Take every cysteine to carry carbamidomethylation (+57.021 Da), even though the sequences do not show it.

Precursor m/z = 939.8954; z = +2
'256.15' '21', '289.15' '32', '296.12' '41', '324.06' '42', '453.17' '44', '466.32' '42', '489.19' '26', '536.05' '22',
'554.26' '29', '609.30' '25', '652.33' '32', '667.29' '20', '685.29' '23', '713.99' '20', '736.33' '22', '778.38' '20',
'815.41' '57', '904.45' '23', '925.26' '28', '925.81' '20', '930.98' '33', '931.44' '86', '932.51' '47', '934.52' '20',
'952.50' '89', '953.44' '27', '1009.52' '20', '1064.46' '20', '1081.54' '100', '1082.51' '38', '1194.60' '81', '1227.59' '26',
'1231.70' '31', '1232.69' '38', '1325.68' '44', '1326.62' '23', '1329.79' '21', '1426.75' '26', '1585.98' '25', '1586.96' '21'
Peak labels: y(2) = 289.15, y(4) = 489.19, y(5) = 652.33, y(6) = 815.41, y(7) = 952.50, y(8) = 1081.54, y(9) = 1194.60, y(10) = 1325.68, y(11) = 1426.75, y(11)^2+ = 713.99, y(12)^2+ = 778.38, b(2) = 324.06, b(3) = 453.17, b(4) = 554.26, b(5) = 685.29, b(8) = 1064.46, b(9) = 1227.59, y(7)-H2O = 934.52, b(5)-H2O = 667.29, a(2) = 296.12, parent-H2O^2+ = 930.98, y(7) iso1 = 953.44, y(8) iso1 = 1082.51, y(10) iso1 = 1326.62
Call: CYETMIEHYYAENR (secure)
Calculated mass: 1877.7713 Da
Precursor error: +2.6 ppm
Matched intensity: 65%
Backbone bonds with an ion: 10 of 13
Precursor neutral mass: 1877.776 Da

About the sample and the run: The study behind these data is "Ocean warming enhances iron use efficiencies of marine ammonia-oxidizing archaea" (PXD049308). The sample was sourced from Nitrosopumilus maritimus SCM1. Sample conditions: strain: SCM1; material: whole cells; medium: trace metal clean medium with 1 mM ammonia. Proteolytic enzyme: trypsin. The experiment used Orbitrap Fusion as its mass spectrometer. The fragment scans are low resolution (about ±0.5 m/z).